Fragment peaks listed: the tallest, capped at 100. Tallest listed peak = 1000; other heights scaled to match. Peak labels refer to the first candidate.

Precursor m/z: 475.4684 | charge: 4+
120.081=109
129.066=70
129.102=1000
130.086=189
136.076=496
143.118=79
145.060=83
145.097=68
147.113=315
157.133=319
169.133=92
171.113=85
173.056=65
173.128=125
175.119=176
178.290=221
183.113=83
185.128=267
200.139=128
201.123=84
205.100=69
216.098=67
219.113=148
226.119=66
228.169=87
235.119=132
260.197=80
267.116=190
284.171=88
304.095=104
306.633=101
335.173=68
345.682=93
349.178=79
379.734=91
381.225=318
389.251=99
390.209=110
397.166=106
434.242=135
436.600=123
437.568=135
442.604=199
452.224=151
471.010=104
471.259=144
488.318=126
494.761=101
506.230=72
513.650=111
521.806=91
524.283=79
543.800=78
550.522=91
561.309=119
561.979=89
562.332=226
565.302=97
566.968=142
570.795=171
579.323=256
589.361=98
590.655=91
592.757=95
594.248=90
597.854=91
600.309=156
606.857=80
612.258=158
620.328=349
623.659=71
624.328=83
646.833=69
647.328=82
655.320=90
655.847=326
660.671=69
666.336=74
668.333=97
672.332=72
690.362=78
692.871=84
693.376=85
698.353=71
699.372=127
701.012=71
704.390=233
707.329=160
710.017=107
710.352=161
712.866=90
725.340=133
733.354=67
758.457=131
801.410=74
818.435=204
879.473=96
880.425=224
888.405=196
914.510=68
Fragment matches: y(1)-H2O 129.102; y(1)-NH3 130.086; Y immonium 136.076; y(1) 147.113; y(2) 284.171; int MGD 304.095; b(5)^2+ 306.633; y(6)-H2O^2+ 345.682; y(3) 381.225; b(3) 397.166; int VHQS 452.224; y(9)^2+ 506.230; y(5)-H2O 561.309; y(5) 579.323; b(5)-H2O 594.248; b(5) 612.258; y(6)-H2O 690.362; b(6)-H2O 707.329; b(6) 725.340; y(8) 880.425; b(7) 888.405
Sequence: C[Carbamidomethyl]VHQSLYMGDEPTPHK
Posterior probability: 99%
PTMs: carbamidomethylation on C1; Elemental formula: C81H123N23O26S2; Matched intensity: 32%; Source protein: A-kinase anchor protein 3 (Akap3, O88987); Protein positions: 155-170; Species: Mus musculus

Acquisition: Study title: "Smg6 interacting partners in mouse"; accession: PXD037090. The sample comes from Mus musculus. The sample: material: chromatoid body from testis; genotype: control (Smg6 floxed, Ngn3-Cre negative); extract: DDX4 immunoprecipitation (chromatoid body isolation). Protein digestion was performed with trypsin. Instrument = LTQ Orbitrap Elite; fragmentation = HCD.